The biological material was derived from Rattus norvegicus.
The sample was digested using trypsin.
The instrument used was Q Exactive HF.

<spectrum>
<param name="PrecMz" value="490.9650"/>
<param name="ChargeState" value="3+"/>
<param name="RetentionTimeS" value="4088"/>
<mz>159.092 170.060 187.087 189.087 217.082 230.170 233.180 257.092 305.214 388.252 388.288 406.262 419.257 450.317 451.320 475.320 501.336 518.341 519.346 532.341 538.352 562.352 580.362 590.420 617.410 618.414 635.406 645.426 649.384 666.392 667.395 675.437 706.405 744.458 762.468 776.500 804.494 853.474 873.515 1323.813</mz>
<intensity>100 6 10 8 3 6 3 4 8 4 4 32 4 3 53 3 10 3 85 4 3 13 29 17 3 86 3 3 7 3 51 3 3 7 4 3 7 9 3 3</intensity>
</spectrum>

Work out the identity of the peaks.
[(451.320, "y1"), (580.362, "y2"), (667.395, "y3"), (853.474, "y4"), (406.262, "b1"), (519.346, "b2"), (618.414, "b3"), (804.494, "b4"), (562.352, "y2-H2O"), (649.384, "y3-H2O"), (501.336, "b2-H2O"), (873.515, "b5-H2O"), (590.420, "a3"), (776.500, "a4"), (189.087, "internal SE-CO"), (217.082, "internal SE"), (159.092, "imm(W)"), (305.214, "cleaved tag")]

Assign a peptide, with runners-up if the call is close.
1. (tmtpro)-TLVWSEK(tmtpro): confident

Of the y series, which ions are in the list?
y1, y2, y3 and y4.

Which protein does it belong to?
Leukotriene A-4 hydrolase (Lta4h, P30349), residues 219 to 225.

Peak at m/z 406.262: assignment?
m/z 406.262: b1, the first residue (T), charge 1+.